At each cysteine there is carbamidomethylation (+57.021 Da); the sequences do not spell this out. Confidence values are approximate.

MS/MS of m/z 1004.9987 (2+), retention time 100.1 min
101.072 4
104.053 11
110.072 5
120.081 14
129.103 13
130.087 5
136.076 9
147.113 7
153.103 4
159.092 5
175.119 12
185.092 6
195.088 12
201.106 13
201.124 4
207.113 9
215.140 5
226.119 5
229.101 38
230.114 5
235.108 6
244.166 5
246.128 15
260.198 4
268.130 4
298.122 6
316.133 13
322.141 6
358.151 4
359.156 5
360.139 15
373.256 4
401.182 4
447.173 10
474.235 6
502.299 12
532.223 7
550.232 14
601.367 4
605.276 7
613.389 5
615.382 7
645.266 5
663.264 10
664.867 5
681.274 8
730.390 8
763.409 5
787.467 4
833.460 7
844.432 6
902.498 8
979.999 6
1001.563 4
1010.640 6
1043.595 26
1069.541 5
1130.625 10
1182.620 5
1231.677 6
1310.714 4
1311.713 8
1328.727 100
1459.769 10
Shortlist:
* SFSPMMPTSPLSMINQIK [high]
Elemental formula: C88H145N21O26S3
Monoisotopic mass: 2007.9832 Da
Precursor error: -0.2 ppm
Matched intensity: 71%
Protein match: Sorting nexin-7 (SNX7, Q9UNH6)
Protein positions: 5-22
Peak labels: y_1 (147.113); y_2 (260.198); y_4 (502.299); y_5 (615.382); y_7 (833.460); y_9 (1043.595); y_10 (1130.625); y_11 (1231.677); y_12 (1328.727); y_12++ (664.867); y_13 (1459.769); y_13++ (730.390); y_15++ (844.432); b_2 (235.108); b_3 (322.141); b_5 (550.232); b_6 (681.274); y_1-H2O (129.103); y_1-NH3 (130.087); y_12-H2O (1310.714); b_4-H2O (401.182); b_5-H2O (532.223); b_6-H2O (663.264); a_2 (207.113); int(SP) (185.092); int(PM-CO) (201.106); int(LS) (201.124); int(PM) (229.101); int(SPM-H2O) (298.122); int(SPM) (316.133); int(PMM) (360.139); int(SPMM) (447.173); immonium Q (101.072); immonium M (104.053); immonium F (120.081)

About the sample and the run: The biological source of the sample is Homo sapiens. Recorded for this sample: material: bladder tissue; method: LC-MS/MS, Q Exactive HF. The spectra were recorded with HCD fragmentation.